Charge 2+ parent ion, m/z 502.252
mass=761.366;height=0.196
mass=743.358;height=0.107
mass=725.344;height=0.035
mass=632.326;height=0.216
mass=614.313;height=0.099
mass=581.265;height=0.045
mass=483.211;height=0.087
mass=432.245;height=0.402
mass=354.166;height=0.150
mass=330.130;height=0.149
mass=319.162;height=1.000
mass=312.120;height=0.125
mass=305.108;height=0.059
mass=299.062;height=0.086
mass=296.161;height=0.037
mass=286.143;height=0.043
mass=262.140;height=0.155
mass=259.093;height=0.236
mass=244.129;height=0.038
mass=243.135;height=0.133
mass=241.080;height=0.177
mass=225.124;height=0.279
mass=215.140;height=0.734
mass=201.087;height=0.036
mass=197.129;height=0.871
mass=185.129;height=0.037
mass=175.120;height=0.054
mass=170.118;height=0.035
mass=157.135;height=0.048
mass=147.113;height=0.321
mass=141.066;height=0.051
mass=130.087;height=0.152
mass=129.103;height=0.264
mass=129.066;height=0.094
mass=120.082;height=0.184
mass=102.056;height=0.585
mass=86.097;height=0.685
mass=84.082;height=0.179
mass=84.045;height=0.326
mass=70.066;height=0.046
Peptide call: ELEEAIGDK
Estimated confidence: high, 99%
Other candidates: none
Modified residues: none; Elemental formula: C42H70N10O18; Bond coverage: 6 of 8; Species: Sordaria macrospora; Measured neutral mass: 1002.489 Da
Peak labels:
mass=761.366;height=0.196 "y7+"
mass=743.358;height=0.107 "y7-H2O+"
mass=725.344;height=0.035 "?"
mass=632.326;height=0.216 "y6+"
mass=614.313;height=0.099 "y6-H2O+"
mass=581.265;height=0.045 "?"
mass=483.211;height=0.087 "b4-H2O+"
mass=432.245;height=0.402 "y4+"
mass=354.166;height=0.150 "b3-H2O+"
mass=330.130;height=0.149 "internal EEA"
mass=319.162;height=1.000 "y3+"
mass=312.120;height=0.125 "internal EEA-H2O"
mass=305.108;height=0.059 "?"
mass=299.062;height=0.086 "?"
mass=296.161;height=0.037 "?"
mass=286.143;height=0.043 "internal IGD"
mass=262.140;height=0.155 "y2+"
mass=259.093;height=0.236 "internal EE"
mass=244.129;height=0.038 "y2-H2O+"
mass=243.135;height=0.133 "b2+"
mass=241.080;height=0.177 "internal EE-H2O"
mass=225.124;height=0.279 "b2-H2O+"
mass=215.140;height=0.734 "a2+"
mass=201.087;height=0.036 "internal EA"
mass=197.129;height=0.871 "?"
mass=185.129;height=0.037 "internal AI"
mass=175.120;height=0.054 "?"
mass=170.118;height=0.035 "?"
mass=157.135;height=0.048 "internal AI-CO"
mass=147.113;height=0.321 "y1+"
mass=141.066;height=0.051 "?"
mass=130.087;height=0.152 "y1-NH3+"
mass=129.103;height=0.264 "y1-H2O+"
mass=129.066;height=0.094 "?"
mass=120.082;height=0.184 "?"
mass=102.056;height=0.585 "a1+"
mass=86.097;height=0.685 "L/I immonium"
mass=84.082;height=0.179 "K-NH3 immonium"
mass=84.045;height=0.326 "E-H2O immonium"
mass=70.066;height=0.046 "?"

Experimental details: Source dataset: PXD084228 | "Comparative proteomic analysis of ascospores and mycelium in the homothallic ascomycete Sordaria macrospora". Sampled organism(s): Sordaria macrospora. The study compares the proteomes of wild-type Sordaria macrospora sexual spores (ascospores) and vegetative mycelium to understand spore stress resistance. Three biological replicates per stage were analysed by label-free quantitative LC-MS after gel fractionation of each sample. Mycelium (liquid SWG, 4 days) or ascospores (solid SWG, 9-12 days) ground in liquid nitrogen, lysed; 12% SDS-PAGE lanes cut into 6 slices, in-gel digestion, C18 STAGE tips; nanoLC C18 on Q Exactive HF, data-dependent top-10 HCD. Experimental condition: genotype: wild type; medium: SWG medium. For digestion, trypsin was used. The instrument was Q Exactive HF, and the fragmentation method was HCD.